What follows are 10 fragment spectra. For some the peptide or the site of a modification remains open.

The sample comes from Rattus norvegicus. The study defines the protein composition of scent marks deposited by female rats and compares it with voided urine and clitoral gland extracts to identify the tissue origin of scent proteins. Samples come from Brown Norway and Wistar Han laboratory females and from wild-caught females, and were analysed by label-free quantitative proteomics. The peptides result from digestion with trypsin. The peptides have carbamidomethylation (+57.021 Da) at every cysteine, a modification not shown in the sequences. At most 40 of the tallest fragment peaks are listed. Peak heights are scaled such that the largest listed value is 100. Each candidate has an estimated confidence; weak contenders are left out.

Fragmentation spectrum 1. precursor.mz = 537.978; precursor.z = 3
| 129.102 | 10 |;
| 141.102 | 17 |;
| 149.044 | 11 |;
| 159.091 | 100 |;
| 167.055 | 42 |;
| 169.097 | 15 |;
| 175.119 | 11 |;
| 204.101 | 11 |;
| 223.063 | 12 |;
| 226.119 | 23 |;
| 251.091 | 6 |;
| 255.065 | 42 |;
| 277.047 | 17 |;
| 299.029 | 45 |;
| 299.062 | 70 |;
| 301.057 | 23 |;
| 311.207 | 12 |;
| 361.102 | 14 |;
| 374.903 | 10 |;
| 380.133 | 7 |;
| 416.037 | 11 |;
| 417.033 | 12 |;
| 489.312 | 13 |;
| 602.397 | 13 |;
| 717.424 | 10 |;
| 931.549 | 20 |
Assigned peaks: 175.119 -> y1 +R, 489.312 -> y4 +VSK, 602.397 -> y5 +L, 717.424 -> y6 +D, 931.549 -> y8 +TL, 129.102 -> a2, 226.119 -> PAG internal, 159.091 -> immonium W
Call: VGWPAGITLDLVSKR
Confidence: 90%
Alternatives: none
Modified residues: none | Observed mass: 1610.912 Da

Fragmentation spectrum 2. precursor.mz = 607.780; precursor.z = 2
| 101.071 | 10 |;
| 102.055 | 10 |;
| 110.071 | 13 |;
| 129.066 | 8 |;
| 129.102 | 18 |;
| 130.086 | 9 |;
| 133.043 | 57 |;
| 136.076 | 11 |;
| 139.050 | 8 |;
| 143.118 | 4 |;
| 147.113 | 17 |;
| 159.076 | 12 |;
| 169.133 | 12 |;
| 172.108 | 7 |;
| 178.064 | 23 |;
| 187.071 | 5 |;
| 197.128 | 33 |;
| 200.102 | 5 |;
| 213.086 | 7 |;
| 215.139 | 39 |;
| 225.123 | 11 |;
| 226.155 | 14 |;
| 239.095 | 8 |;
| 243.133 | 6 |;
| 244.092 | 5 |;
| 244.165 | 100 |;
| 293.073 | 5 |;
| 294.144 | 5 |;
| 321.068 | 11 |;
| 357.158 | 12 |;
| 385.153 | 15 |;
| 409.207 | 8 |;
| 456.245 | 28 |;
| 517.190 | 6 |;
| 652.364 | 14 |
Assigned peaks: 147.113 -> y1 +K, 244.165 -> y2 +P, 456.245 -> y4 +PD, 652.364 -> y6 +PV, 243.133 -> b2 +EI, 129.102 -> y1-H2O, 130.086 -> y1-NH3, 226.155 -> y2-H2O, 225.123 -> b2-H2O, 385.153 -> b3-H2O, 102.055 -> a1, 215.139 -> a2, 169.133 -> PV-CO internal, 197.128 -> PV internal, 213.086 -> PD internal, 293.073 -> CC-CO internal, 321.068 -> CC internal, 357.158 -> CPV internal, 409.207 -> PVPD internal, 517.190 -> CCPV internal, 133.043 -> immonium C(cam)
Call: EICCPVPDPK
Confidence: 95%
Alternatives: none
Modified residues: only the fixed ones | Observed mass: 1213.545 Da

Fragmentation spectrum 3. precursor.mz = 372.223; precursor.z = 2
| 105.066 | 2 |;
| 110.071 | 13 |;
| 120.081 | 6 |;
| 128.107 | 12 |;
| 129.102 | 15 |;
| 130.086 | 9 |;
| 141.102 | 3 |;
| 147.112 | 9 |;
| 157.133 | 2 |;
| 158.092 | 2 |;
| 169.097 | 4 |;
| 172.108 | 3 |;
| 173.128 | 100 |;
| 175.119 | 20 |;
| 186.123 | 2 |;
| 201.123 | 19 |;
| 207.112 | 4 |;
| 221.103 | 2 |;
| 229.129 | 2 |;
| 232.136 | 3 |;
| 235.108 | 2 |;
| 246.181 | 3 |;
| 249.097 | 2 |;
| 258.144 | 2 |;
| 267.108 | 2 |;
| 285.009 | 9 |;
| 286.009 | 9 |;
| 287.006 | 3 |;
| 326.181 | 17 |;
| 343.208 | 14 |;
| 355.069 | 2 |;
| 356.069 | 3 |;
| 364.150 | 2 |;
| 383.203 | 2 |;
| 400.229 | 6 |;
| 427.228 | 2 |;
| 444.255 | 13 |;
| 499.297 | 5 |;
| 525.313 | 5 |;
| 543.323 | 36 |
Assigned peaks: 175.119 -> y1 +R, 343.208 -> y3 +PA, 444.255 -> y4 +T, 543.323 -> y5 +V, 201.123 -> b2 +TV, 158.092 -> y1-NH3, 229.129 -> y2-NH3, 326.181 -> y3-NH3, 427.228 -> y4-NH3, 525.313 -> y5-H2O, 173.128 -> a2, 141.102 -> PA-CO internal, 169.097 -> PA internal
Call: TVVTPAR
Confidence: 80%
Alternatives: none
Observed mass: 742.431 Da

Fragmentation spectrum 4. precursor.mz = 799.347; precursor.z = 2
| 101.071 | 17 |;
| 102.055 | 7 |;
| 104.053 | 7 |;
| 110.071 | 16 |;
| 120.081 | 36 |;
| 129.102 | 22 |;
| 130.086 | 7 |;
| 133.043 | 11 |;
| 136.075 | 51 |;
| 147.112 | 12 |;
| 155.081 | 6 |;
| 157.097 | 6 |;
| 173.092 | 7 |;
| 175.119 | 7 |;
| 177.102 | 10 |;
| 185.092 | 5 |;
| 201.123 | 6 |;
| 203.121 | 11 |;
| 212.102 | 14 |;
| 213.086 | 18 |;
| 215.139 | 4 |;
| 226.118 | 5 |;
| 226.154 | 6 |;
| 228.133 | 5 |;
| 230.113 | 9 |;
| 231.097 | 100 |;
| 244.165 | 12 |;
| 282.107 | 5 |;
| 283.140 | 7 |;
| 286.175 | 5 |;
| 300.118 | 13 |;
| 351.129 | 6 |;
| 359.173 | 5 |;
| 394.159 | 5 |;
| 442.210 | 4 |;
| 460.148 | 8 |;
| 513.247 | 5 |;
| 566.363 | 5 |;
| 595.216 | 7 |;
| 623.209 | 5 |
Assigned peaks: 231.097 -> y2 +PD, 394.159 -> y3 +Y, 359.173 -> b3 +MVQ, 213.086 -> y2-H2O, 623.209 -> y5-H2O, 442.210 -> b4-H2O, 513.247 -> b5-H2O, 203.121 -> a2, 155.081 -> TA-H2O internal, 173.092 -> TA internal, 212.102 -> QT-H2O internal, 215.139 -> LT internal, 228.133 -> VQ internal, 230.113 -> QT internal, 282.107 -> PDS-H2O internal, 286.175 -> TAL internal, 300.118 -> PDS internal, 460.148 -> PDSC internal, 101.071 -> immonium Q, 104.053 -> immonium M, 133.043 -> immonium C(cam), 136.075 -> immonium Y
Call: MVQTALTPDSCYPD
Confidence: 60%
Alternatives: none
Observed mass: 1596.679 Da

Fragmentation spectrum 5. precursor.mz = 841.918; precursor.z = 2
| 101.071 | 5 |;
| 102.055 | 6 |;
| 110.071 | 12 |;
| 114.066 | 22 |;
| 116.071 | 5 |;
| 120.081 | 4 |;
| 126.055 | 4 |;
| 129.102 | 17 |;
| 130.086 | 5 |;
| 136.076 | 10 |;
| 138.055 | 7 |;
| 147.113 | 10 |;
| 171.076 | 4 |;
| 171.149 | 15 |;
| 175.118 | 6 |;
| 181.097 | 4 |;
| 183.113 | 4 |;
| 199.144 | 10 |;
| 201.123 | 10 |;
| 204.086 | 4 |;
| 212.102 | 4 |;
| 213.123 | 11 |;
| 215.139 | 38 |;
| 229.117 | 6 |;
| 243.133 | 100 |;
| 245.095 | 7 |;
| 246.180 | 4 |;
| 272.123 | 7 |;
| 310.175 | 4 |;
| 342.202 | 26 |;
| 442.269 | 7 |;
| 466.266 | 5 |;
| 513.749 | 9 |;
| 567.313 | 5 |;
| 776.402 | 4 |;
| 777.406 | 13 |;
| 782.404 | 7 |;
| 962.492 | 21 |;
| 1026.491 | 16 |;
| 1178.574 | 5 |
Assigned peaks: 147.113 -> y1 +K, 246.180 -> y2 +V, 466.266 -> y4 +GY, 567.313 -> y5 +T, 782.404 -> y7 +TN, 1026.491 -> y9 +PM(ox), 513.749 -> y9^2+, 243.133 -> b2 +LE, 342.202 -> b3 +V, 129.102 -> y1-H2O, 130.086 -> y1-NH3, 962.492 -> y9-CH4SO, 1178.574 -> y11-CH4SO, 215.139 -> a2, 171.149 -> VV-CO internal, 183.113 -> VT-H2O internal, 199.144 -> VV internal, 201.123 -> VT internal, 229.117 -> EV internal, 245.095 -> PM(ox) internal, 102.055 -> immonium E, 136.076 -> immonium Y
Call: LEVVTDPM(ox)TNTGYVK
Confidence: 98%
Alternatives: none
Modified residues: oxidation on M8 | Observed mass: 1681.821 Da

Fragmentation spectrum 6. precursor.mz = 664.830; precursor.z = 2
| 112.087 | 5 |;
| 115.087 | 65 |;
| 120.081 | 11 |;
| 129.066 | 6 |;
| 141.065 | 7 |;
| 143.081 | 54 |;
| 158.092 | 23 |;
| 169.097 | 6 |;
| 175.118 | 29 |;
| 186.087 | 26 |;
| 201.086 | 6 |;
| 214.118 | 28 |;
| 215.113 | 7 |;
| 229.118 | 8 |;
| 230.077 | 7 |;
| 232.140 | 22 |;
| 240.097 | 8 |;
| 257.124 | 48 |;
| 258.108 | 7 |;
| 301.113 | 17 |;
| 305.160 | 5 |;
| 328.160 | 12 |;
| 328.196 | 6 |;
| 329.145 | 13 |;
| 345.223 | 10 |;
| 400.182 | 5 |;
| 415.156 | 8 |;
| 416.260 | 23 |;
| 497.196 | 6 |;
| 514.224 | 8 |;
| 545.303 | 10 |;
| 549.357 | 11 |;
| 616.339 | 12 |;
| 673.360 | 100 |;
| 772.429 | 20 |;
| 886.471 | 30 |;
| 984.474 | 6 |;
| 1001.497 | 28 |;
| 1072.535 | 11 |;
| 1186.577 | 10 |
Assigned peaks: -
Call: unassigned
Observed mass: 1327.645 Da

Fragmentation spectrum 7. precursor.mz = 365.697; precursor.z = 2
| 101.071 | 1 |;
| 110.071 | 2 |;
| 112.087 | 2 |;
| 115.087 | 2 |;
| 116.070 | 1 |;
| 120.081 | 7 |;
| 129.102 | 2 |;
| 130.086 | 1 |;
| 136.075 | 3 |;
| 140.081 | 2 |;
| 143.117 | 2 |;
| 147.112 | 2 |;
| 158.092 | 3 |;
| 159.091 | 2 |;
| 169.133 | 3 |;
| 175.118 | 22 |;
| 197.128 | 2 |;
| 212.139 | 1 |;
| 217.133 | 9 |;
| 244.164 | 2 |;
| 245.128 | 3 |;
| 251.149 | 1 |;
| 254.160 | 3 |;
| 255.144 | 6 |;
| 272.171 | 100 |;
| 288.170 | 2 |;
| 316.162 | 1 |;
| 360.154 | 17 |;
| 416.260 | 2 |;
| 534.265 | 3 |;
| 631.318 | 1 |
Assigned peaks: -
Call: unassigned
Observed mass: 729.379 Da

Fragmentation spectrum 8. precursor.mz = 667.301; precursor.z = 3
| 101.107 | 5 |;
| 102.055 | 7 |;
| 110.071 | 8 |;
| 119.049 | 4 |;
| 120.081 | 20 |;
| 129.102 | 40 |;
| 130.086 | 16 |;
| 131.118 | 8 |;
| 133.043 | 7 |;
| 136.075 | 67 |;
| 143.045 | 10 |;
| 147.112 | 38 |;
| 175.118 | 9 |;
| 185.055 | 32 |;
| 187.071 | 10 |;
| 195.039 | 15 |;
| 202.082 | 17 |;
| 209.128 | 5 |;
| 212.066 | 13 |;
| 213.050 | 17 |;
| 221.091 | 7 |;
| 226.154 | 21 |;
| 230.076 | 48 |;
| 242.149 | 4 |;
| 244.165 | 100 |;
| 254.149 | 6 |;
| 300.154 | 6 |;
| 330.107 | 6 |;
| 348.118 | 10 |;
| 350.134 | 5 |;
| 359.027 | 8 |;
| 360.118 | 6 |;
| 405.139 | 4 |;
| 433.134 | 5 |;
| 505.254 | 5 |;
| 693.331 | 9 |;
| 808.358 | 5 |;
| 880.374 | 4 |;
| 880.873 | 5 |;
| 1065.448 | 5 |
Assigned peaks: -
Call: none found
Observed mass: 1998.881 Da

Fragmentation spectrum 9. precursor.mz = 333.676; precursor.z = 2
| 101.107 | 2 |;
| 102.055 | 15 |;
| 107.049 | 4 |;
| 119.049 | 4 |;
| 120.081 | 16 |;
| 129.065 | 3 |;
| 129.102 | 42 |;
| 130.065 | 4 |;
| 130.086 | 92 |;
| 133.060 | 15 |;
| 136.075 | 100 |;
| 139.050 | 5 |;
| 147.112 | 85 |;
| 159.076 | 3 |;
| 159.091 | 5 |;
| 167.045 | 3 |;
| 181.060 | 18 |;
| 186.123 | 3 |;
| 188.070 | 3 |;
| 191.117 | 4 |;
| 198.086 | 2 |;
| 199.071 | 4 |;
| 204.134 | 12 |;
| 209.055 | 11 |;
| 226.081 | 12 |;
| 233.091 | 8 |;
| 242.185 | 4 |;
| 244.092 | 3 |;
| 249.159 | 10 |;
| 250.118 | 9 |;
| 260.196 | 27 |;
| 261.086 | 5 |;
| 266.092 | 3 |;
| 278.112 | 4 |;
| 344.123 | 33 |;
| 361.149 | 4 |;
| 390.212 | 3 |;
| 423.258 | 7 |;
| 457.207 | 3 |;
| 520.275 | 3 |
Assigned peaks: -
Call: none found
Observed mass: 665.337 Da

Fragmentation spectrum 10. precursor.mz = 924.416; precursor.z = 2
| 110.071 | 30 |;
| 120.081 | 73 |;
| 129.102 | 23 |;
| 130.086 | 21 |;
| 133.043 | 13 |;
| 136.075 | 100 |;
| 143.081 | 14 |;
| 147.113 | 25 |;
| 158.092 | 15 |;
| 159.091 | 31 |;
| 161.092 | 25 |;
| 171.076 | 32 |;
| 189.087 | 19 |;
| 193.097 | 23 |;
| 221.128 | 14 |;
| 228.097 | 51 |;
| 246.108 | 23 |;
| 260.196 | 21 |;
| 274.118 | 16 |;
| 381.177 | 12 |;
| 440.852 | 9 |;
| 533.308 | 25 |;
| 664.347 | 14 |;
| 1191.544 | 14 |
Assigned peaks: 147.113 -> y1 +K, 260.196 -> y2 +L, 533.308 -> y4 +SW, 664.347 -> y5 +M, 1191.544 -> y9, 189.087 -> b2 +TS, 246.108 -> b3 +G, 129.102 -> y1-H2O, 130.086 -> y1-NH3, 171.076 -> b2-H2O, 228.097 -> b3-H2O, 161.092 -> a2, 274.118 -> SW internal, 120.081 -> immonium F, 136.075 -> immonium Y, 159.091 -> immonium W
Call: TSGYTFSNYYMSWLK
Confidence: 95%
Alternatives: none
Modified residues: none | Observed mass: 1846.817 Da